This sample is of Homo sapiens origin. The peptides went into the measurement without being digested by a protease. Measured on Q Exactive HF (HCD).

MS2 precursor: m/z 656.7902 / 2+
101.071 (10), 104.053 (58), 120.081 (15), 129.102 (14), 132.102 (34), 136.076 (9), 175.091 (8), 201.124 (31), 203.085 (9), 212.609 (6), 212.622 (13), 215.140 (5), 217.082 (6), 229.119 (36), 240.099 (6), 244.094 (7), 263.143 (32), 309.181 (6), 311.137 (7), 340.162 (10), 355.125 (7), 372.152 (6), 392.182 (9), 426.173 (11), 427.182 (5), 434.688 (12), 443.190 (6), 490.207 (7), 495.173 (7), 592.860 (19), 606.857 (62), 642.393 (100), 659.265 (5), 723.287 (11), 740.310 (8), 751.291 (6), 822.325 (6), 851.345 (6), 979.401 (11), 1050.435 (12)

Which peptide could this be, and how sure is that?
VEYSEDQQAML (firm, 99%)

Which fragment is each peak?
101.07 [immonium Q], 104.05 [immonium M], 132.10 [y1], 136.08 [immonium Y], 201.12 [a2], 229.12 [b2], 263.14 [y2], 372.15 [internal DQQ], 392.18 [b3], 443.19 [internal DQQA], 495.17 [internal YSED], 723.29 [b6], 851.35 [b7], 979.40 [b8], 1050.44 [b9]

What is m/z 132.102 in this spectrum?
The identity of the m/z 132.102 peak is y1: the last residue (L), charge 1+.

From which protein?
Kinesin-like protein KIF1A (KIF1A, Q12756), residues 1626 to 1636.

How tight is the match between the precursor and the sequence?
Against the calculated m/z of 656.7899, the error is +0.4 ppm.

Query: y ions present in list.
y1 and y2.